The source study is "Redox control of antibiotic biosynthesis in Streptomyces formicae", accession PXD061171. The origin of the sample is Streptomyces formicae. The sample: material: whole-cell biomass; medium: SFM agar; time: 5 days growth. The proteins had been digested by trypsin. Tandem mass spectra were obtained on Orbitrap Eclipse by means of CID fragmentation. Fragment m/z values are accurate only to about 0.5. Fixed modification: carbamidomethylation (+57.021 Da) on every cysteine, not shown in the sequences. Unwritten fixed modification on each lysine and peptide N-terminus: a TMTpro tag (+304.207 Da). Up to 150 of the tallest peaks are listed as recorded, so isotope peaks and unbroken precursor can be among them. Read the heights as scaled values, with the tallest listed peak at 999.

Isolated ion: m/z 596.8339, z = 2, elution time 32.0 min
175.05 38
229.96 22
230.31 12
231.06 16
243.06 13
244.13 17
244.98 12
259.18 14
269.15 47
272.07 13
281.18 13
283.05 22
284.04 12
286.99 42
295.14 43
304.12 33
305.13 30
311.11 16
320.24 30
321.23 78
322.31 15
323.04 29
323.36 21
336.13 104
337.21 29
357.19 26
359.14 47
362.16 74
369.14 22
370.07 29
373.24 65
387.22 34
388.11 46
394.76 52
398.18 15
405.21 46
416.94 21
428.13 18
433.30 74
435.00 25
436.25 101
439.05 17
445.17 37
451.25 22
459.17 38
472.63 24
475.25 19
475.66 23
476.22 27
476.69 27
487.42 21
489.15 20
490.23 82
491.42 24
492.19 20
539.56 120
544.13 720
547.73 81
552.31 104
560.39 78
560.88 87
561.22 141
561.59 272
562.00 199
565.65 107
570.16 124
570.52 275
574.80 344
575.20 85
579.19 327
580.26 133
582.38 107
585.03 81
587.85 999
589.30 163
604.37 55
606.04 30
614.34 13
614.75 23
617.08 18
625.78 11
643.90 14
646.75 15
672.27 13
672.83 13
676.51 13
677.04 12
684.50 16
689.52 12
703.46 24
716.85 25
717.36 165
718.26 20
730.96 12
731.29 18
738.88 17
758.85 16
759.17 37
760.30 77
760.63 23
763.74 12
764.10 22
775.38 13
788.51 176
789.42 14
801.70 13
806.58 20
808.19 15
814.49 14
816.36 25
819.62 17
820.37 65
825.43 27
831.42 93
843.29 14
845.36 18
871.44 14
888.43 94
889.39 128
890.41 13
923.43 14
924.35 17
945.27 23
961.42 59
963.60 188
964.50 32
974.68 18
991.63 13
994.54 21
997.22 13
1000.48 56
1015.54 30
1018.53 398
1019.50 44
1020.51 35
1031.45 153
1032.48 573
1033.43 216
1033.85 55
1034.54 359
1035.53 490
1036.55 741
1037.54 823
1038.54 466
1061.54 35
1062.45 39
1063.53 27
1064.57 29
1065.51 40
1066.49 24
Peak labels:
175.05	y1
304.12	y2
362.16	b1
387.22	y3-18
388.11	y3-17
433.30	b2
459.17	y4-17
476.22	y4
490.23	b3
491.42	b3+i
587.85	parent-18^2
589.30	b4
717.36	b5
718.26	b5+i
760.30	y7
788.51	b6
789.42	b6+i
831.42	y8
889.39	b7
890.41	b7+i
1000.48	b8-18
1018.53	b8
1019.50	b8+i
Proposed peptides:
1) GAGVQATER (confident)
Modifications: only the fixed ones | Elemental formula: C43[13C]7H86N14[15N]2O17 | Calculated mass: 1191.6532 Da | Error: +0.0 ppm | Matched intensity: 22% | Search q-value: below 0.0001 | Protein match: Polysaccharide biosynthesis protein C-terminal domain-containing protein (KY5_1600, A0A291Q516) | Species: Streptomyces formicae | Residues whose order the peaks leave open: none